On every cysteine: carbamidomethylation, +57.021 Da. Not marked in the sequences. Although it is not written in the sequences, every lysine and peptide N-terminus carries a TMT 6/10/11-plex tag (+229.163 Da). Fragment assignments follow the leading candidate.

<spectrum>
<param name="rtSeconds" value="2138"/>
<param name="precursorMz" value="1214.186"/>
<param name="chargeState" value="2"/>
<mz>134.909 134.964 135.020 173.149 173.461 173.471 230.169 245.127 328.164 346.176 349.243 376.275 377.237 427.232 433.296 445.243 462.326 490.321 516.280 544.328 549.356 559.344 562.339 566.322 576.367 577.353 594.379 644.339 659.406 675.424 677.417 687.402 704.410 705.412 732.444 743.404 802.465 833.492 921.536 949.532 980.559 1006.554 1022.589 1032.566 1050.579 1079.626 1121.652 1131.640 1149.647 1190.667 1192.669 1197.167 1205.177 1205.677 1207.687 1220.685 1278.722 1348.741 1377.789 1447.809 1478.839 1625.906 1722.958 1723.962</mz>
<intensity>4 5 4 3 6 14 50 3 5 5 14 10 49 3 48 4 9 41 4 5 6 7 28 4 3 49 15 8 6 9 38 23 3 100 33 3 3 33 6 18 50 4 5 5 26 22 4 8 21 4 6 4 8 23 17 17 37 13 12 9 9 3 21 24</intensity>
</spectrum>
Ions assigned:
* 376.275 = y1 +K
* 433.296 = y2 +G
* 562.339 = y3 +E
* 675.424 = y4 +I
* 732.444 = y5 +G
* 833.492 = y6 +T
* 980.559 = y7 +F
* 1079.626 = y8 +V
* 1207.687 = y9 +Q
* 1278.722 = y10 +A
* 1377.789 = y11 +V
* 1478.839 = y12 +T
* 1625.906 = y13 +F
* 1722.958 = y14 +P
* 377.237 = b1 +F
* 490.321 = b2 +L
* 577.353 = b3 +S
* 705.412 = b4 +Q
* 802.465 = b5 +P
* 949.532 = b6 +F
* 1050.579 = b7 +T
* 1149.647 = b8 +V
* 1220.685 = b9 +A
* 1348.741 = b10 +Q
* 1447.809 = b11 +V
* 544.328 = y3-H2O
* 1190.667 = y9-NH3
* 559.344 = b3-H2O
* 687.402 = b4-H2O
* 1032.566 = b7-H2O
* 1131.640 = b8-H2O
* 349.243 = a1
* 462.326 = a2
* 549.356 = a3
* 677.417 = a4
* 921.536 = a6
* 1022.589 = a7
* 1121.652 = a8
* 1205.177 = precursor-H2O++
* 1205.677 = precursor-NH3++
* 245.127 = internal-PF
* 328.164 = internal-PFT-H2O
* 346.176 = internal-PFT
* 445.243 = internal-PFTV
* 516.280 = internal-PFTVA
* 644.339 = internal-PFTVAQ
* 230.169 = tag ion
* 1723.962 = y14 M+1
Best match: FLSQPFTVAQVFTGIEGK, 99%
Formula: C109[13C]8H181N23[15N]2O30
Explained intensity: 91%
Bonds covered: 17 of 17
Protein match: ATP synthase subunit beta (CTHT_0006240, G0RYC9)
Protein positions: 455-472
Organism: Chaetomium thermophilum
Precursor neutral mass: 2426.357 Da
Stretches of unproven order: none

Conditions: The sample was obtained from Thermochaetoides thermophila. Conditions of this sample: strain: CGMCC 3.17990; material: mycelium; medium: CCM medium; time: 3 days growth; temperature: 30, 50 and 55 °C mixed in one TMT set; fraction: 10. Digestion protease: trypsin. Note that the data were acquired on Q Exactive Plus with HCD fragmentation.